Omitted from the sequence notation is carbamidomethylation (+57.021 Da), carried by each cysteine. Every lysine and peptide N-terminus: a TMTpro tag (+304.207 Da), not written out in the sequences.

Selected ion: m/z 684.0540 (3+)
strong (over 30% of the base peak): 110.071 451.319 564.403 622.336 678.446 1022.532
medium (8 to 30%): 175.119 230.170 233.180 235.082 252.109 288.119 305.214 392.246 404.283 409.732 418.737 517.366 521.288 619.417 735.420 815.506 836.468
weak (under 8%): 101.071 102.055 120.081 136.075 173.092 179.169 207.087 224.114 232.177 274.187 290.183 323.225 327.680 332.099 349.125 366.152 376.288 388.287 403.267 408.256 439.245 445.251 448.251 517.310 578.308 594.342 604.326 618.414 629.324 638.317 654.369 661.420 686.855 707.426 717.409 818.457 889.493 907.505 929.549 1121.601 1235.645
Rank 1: SETITADVNHNLK, probability 0.99
PTMs: only the fixed ones
Cleavages seen: 12 of 12
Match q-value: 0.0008
Protein match: UDP-N-acetylhexosamine pyrophosphorylase (UAP1, Q16222)
Location: 460-472
Organism: Homo sapiens
Order not fixed by the main ion series: none
Ions assigned:
imm(E) 102.06
imm(H) 110.07
internal-TA 173.09
internal-NH-CO 224.11
internal-NH 252.11
internal-TAD 288.12
cleaved tag 305.21
internal-NHN 366.15
b1 392.25
y4++ 408.26
y1 451.32
b2 521.29
y2 564.40
a3 594.34
b3-H2O 604.33
b3 622.34
y3-NH3 661.42
y3 678.45
b10++ 686.86
a4 707.43
b4-H2O 717.41
b4 735.42
y4 815.51
b5-H2O 818.46
b5 836.47
b6-H2O 889.49
b6 907.51
y5 929.55
b7 1022.53
b8 1121.60
b9 1235.65

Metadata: This one is from Homo sapiens. Conditions of this sample: strain: PC3; fraction: 7. The proteins were cleaved with trypsin. Instrument: Q Exactive, HCD.